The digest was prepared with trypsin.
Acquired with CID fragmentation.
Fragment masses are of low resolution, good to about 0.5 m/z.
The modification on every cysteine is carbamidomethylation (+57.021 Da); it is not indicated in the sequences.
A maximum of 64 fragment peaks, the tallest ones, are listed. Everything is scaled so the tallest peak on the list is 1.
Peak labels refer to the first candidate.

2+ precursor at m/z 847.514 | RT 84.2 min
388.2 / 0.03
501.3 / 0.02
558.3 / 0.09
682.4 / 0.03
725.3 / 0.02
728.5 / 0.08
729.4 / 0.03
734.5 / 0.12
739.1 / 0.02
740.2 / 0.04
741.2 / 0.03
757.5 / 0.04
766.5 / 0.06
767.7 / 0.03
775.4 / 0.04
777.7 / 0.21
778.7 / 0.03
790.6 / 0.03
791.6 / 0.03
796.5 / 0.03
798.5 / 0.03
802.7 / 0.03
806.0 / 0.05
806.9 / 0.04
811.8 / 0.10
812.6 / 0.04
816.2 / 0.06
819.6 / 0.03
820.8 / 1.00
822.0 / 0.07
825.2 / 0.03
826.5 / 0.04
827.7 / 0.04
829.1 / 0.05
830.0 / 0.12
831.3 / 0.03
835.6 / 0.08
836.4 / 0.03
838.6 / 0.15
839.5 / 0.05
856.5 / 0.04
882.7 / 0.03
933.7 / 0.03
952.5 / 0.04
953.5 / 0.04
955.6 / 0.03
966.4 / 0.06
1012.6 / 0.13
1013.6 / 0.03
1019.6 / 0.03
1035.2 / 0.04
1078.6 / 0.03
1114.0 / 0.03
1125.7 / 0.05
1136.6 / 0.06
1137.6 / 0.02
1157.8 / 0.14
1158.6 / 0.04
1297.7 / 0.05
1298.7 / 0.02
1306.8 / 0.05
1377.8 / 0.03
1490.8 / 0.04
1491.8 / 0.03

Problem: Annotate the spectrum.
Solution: 1012.6 y11, 734.5 y16 2+, 558.3 y6, 728.5 y8, 966.4 b10, 1136.6 b12, 1125.7 y12, 1297.7 y14, 1306.8 b14, 1490.8 b16, 856.5 y9, 1491.8 b16 isotope, 1013.6 y11 isotope, 955.6 y10, 729.4 y8 isotope, 682.4 b7, 1377.8 b15, 388.2 y4, 1298.7 y14 isotope, 501.3 y5, 1137.6 b12 isotope

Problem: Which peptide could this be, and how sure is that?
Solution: ILGLGDLGVQGIGIAIGK
Conf.: high
Other possibilities: none